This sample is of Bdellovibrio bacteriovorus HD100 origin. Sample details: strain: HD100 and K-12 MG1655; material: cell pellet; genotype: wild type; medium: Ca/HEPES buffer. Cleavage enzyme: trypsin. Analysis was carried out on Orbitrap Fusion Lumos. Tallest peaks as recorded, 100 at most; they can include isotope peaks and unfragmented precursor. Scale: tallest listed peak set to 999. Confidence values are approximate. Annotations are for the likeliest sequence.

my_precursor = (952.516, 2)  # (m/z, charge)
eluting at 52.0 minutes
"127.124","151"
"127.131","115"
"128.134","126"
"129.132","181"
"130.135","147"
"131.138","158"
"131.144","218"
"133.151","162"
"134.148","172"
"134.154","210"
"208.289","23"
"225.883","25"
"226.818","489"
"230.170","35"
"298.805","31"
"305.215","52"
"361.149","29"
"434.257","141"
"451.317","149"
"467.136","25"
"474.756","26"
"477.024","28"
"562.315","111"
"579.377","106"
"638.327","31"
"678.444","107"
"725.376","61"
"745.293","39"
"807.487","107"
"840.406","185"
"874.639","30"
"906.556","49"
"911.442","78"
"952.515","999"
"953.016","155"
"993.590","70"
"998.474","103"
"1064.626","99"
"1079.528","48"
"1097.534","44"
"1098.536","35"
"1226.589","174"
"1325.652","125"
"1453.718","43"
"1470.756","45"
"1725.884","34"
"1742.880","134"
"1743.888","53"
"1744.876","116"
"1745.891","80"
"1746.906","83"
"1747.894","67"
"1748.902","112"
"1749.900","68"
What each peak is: 451.317 (y1+) | 579.377 (y2+) | 678.444 (y3+) | 807.487 (y4+) | 906.556 (y5+) | 993.590 (y6+) | 1064.626 (y7+) | 434.257 (b1+) | 562.315 (b2+) | 725.376 (b3+) | 840.406 (b4+) | 911.442 (b5+) | 998.474 (b6+) | 1097.534 (b7+) | 1226.589 (b8+) | 1325.652 (b9+) | 1453.718 (b10+) | 1079.528 (b7-H2O+) | 952.515 (p++) | 305.215 (whole tag) | 127.124 (reporter ion) | 127.131 (reporter ion) | 128.134 (reporter ion) | 129.132 (reporter ion) | 130.135 (reporter ion) | 131.138 (reporter ion) | 131.144 (reporter ion) | 133.151 (reporter ion) | 134.148 (reporter ion) | 134.154 (reporter ion) | 953.016 (p++ M+1) | 1098.536 (b7+ M+1)
Candidates:
1. [+304.2071]-EQYDASVEVQK[+304.2071] 0.99
PTMs: a TMTpro tag on the N-terminus and a TMTpro tag on K11; Calculated monoisotopic mass: 1903.0184 Da; Backbone bonds with an ion: 10 of 10; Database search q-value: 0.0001; From protein: cytochrome-c oxidase (fixN, Q6MK05); Species: Bdellovibrio bacteriovorus; Precursor neutral mass: 1903.017 Da; Order not fixed by the main ion series: none